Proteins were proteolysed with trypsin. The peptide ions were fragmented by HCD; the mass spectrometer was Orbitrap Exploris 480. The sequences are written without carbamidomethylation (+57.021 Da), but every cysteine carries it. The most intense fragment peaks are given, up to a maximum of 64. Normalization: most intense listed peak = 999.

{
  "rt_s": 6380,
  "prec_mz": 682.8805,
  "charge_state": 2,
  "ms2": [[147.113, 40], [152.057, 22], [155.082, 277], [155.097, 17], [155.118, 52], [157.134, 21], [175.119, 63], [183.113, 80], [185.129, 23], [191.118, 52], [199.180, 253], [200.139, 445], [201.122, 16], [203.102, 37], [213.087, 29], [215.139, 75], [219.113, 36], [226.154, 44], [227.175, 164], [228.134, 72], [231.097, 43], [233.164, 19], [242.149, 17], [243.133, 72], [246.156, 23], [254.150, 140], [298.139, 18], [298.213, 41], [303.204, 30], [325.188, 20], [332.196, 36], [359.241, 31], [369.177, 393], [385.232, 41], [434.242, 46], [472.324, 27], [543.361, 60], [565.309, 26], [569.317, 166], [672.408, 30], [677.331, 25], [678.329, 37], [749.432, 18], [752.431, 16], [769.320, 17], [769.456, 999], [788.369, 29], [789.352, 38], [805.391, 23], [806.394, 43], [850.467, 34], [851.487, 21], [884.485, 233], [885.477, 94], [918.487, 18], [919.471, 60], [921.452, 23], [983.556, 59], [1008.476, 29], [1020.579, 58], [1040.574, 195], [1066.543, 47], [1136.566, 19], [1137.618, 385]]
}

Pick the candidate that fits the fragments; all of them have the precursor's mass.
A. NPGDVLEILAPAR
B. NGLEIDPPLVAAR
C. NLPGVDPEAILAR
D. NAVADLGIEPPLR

C fits best.

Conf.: near certain, 99%
Fragment matches: PG internal (155.082), AI-CO internal (157.134), y1 (175.119), AI internal (185.129), a2 (200.139), DP internal (213.087), b2 (228.134), y2 (246.156), PGV internal (254.150), PEA internal (298.139), b3 (325.188), y3 (359.241), PGVD internal (369.177), y7(2+) (385.232), y4 (472.324), y5 (543.361), y11(2+) (569.317), y6 (672.408), y7-NH3 (752.431), y7 (769.456), y8 (884.485), y9 (983.556), y10 (1040.574), y11 (1137.618)
Likely interfering peptide: LIAFLQNEMGVK, 2+, precursor 681.88. Ions: y1 (147.113), b2 (227.175), b3 (298.213), y3 (303.204), y4 (434.242), y6 (677.331), y7 (805.391)